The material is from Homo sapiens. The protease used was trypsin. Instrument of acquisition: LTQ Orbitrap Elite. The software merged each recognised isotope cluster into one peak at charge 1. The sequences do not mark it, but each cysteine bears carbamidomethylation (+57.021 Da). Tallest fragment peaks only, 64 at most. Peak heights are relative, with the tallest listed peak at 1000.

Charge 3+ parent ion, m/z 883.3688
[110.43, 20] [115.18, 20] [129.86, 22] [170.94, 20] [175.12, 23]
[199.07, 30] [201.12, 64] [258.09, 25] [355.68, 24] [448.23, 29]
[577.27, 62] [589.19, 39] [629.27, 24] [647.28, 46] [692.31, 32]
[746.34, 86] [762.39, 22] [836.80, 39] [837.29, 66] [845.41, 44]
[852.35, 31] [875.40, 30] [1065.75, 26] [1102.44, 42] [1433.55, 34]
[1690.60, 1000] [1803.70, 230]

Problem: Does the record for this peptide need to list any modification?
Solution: Nope.

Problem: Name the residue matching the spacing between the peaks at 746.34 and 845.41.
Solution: A difference of 99.07 is observed; it matches valine (V), residue mass 99.07.

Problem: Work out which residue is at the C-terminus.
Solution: Arginine (R).

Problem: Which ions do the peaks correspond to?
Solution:
175.12  y1
448.23  y3
577.27  y4
692.31  y5
852.35  y6
1102.44  y8
1433.55  y11
1690.60  y13
1803.70  y14
647.28  b6
746.34  b7
845.41  b8
836.80  y13-H2O^2+
837.29  y13-NH3^2+
629.27  b6-H2O
201.12  a2
258.09  internal PC
589.19  internal PCCGN

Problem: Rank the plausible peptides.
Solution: DIMTDAVVIPCCGNSYCDECIR [secure]

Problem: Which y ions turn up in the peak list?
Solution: y1, y3, y4, y5, y6, y8, y11, y13 and y14.